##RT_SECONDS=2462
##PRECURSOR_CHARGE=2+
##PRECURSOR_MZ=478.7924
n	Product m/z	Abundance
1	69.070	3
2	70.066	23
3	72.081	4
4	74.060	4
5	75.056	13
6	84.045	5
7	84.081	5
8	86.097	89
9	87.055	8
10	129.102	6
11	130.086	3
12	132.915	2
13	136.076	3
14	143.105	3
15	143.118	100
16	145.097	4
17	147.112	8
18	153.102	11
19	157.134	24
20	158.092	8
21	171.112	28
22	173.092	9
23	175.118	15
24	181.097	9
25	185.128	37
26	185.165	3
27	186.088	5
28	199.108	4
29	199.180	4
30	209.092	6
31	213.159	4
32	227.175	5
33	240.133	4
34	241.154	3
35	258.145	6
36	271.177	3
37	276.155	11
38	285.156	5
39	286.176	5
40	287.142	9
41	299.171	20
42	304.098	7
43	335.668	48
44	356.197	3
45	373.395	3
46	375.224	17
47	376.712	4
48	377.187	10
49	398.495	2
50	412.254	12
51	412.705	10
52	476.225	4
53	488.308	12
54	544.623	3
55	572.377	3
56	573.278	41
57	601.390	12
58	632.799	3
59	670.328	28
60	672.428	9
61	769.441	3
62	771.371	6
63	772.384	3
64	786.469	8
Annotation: y1 at 147.112 | y2 at 276.155 | y3 at 375.224 | y4 at 488.308 | y5 at 601.390 | y6 at 672.428 | y7 at 786.469 | b2 at 171.112 | b3 at 285.156 | b4 at 356.197 | y1-H2O at 129.102 | y1-NH3 at 130.086 | y2-H2O at 258.145 | y7-NH3 at 769.441 | b2-H2O at 153.102 | a2 at 143.118 | internal NA-CO at 158.092 | internal IV-CO at 185.165 | internal NA at 186.088 | internal LI-CO at 199.180 | internal IV at 213.159 | internal LI at 227.175 | internal INA at 299.171 | internal INAL at 412.254 | immonium V at 72.081 | immonium E-H2O at 84.045 | immonium K-NH3 at 84.081 | immonium L/I at 86.097 | immonium N at 87.055
Rank 1: GINALIVEK
How sure: 0.99
Molecular formula: C43H77N11O13 | Theoretical neutral mass: 955.5702 Da | Precursor error: +0.0 ppm | Intensity explained: 54% | Backbone bonds with an ion: 7 of 8 | Observed mass: 955.570 Da | Order not shown by the fragments: G1-I2
Probably mixed in: IATPPWDR (2+, m/z 478.25): y1 at 175.118 | b2 at 185.128 | b3 at 286.176 | y3 at 476.225 | y4 at 573.278 | y5 at 670.328

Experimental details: Taxon: Maribacter sp. MAR_2009_72. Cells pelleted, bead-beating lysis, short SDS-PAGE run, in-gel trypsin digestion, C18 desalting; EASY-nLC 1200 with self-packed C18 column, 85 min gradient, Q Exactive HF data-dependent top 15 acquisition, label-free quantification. Experimental condition: strain: MAR_2009_72 (DSM 29384); material: cells; medium: HaHa_100V with 0.3 g/L casamino acids; treatment: galactose; dose: 2 g/L; time: harvest at OD600 0.25. Digestion: trypsin. The instrument was Q Exactive HF, and the fragmentation method was HCD.